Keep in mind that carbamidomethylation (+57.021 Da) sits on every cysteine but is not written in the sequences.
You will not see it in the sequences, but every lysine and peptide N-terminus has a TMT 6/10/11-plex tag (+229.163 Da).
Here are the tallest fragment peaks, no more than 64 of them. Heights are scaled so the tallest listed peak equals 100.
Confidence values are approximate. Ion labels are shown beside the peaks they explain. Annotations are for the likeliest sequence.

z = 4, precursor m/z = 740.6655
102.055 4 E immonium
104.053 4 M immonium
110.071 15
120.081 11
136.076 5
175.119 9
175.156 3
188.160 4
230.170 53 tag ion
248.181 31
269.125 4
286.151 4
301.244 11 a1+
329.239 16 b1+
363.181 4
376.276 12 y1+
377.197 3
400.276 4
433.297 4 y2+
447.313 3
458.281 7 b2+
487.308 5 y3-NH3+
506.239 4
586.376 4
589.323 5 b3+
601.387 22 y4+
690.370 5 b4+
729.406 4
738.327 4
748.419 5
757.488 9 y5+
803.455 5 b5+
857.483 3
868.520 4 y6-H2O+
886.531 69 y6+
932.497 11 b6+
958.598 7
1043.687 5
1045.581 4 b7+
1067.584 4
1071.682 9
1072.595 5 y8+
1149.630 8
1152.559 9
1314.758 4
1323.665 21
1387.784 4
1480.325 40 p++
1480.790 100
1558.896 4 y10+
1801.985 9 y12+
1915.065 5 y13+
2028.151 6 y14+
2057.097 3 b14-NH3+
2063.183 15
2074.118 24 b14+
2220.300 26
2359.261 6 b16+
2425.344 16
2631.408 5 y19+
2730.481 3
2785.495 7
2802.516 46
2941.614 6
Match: VEMTLEILNEKEADERPAGK
Conf.: very strong
Could also be: -
Chemical formula: C120[13C]12H222N29[15N]3O41S
Theoretical neutral mass: 2958.6305 Da
Cleavages seen: 15 of 19
Source protein: Myoferlin (MYOF, Q9NZM1)
Taxon: Homo sapiens

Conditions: Biological source: Homo sapiens. The sample: material: esophageal biopsy; multiplexed: Barrett's esophagus, paired adjacent normal and non-Barrett's control biopsies. Proteolysis was carried out with trypsin. Instrument of acquisition: Q Exactive HF-X. These are deconvoluted peaks, so an ion of higher charge, the precursor included, can appear at its 1+ m/z.